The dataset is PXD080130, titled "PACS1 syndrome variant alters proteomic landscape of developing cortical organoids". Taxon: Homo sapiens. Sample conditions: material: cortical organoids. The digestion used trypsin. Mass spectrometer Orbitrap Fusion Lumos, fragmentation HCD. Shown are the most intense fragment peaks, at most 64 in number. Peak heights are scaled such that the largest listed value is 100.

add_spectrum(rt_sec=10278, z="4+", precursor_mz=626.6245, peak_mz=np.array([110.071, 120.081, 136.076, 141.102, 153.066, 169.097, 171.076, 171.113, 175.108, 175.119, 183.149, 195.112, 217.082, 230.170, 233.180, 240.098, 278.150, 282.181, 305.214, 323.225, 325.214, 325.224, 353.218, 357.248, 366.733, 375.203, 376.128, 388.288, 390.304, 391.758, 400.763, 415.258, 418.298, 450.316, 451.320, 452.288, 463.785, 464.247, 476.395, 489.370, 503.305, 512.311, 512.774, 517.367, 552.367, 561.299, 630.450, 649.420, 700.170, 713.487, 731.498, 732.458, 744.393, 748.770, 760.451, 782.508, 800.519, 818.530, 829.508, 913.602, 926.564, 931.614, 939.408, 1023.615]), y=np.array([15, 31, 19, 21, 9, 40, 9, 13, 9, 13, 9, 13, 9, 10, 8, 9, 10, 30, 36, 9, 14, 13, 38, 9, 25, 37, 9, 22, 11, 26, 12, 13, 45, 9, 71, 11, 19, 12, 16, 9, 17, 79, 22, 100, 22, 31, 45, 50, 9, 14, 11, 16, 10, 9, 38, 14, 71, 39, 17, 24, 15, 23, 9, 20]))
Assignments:
y1 +K[TMTpro] 451.320
y2 +T 552.367
y3 +P 649.420
y3^2+ 325.214
y5^2+ +PT[Phospho] 464.247
y6^2+ +P 512.774
y7^2+ +P 561.299
b1 +[TMTpro]-I 418.298
b2 +V 517.367
b3 +L 630.450
b4 +T 731.498
b5 +S 818.530
b6 +L 931.614
y4-H3PO4 732.458
y4-H3PO4^2+ 366.733
y5-H3PO4 829.508
y5-H3PO4^2+ 415.258
y6-H3PO4 926.564
y6-H3PO4^2+ 463.785
y7-H3PO4 1023.615
y7-H3PO4^2+ 512.311
b4-H2O 713.487
b5-H2O 800.519
b6-H2O 913.602
a1 390.304
a2 489.370
int PA-CO 141.102
int PA 169.097
int AV 171.113
int PP 195.112
int LPA 282.181
int PALA 353.218
int PPT[Phospho] 376.128
int PALAV 452.288
intact tag 305.214
Possible identities:
1. [TMTpro]-IVLTSLPALAVPPPT[Phospho]PTK[TMTpro]	0.99
PTMs: a TMTpro tag on the N-terminus, phosphorylation on T15 and a TMTpro tag on K18
Calculated monoisotopic mass: 2502.4723 Da
Matched intensity: 71%
Cleavages seen: 12 of 17
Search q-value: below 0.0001
Organism: Homo sapiens
Measured neutral mass: 2502.469 Da